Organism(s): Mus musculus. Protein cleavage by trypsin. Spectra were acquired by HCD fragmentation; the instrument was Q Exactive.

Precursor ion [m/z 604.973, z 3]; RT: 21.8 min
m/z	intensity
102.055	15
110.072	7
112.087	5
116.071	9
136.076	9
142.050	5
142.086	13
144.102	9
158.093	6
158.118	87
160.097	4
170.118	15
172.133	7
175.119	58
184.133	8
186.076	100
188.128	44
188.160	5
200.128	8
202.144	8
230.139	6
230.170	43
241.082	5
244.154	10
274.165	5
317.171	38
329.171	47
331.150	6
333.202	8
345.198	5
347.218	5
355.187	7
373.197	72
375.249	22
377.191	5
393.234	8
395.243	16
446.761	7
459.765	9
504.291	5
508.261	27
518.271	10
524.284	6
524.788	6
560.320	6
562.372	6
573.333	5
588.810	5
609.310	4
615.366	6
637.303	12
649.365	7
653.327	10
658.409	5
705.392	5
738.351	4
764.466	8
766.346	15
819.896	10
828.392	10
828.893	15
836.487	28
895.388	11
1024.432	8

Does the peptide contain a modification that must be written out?
Reportable modification: yes; a TMT 6/10/11-plex tag on the N-terminus and a TMT 6/10/11-plex tag on K9.

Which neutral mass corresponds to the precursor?
By the relation M = (m/z − 1.00728) × 3, M is 1811.897 Da.

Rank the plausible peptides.
(+229.16)-YDEEEEAAK(+229.16)DR
Assignment confidence: 0.99

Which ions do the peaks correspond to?
102.06	immonium E
112.09	immonium R-NH3
136.08	immonium Y
158.09	y1-NH3+
175.12	y1+
230.17	cleaved tag
393.23	b1+
395.24	y5++
459.77	y6++
508.26	b2+
524.28	y7++
524.79	y7++ isotope
588.81	y8++
609.31	a3+
615.37	internal AAK(+229.16)D
637.30	b3+
653.33	y9++
738.35	a4+
766.35	b4+
819.90	b10++
895.39	b5+
1024.43	b6+

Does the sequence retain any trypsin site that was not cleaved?
Count: 1. Location: after K9.

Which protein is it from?
Glycogen [starch] synthase, muscle (Gys1, Q9Z1E4), residues 675 to 685.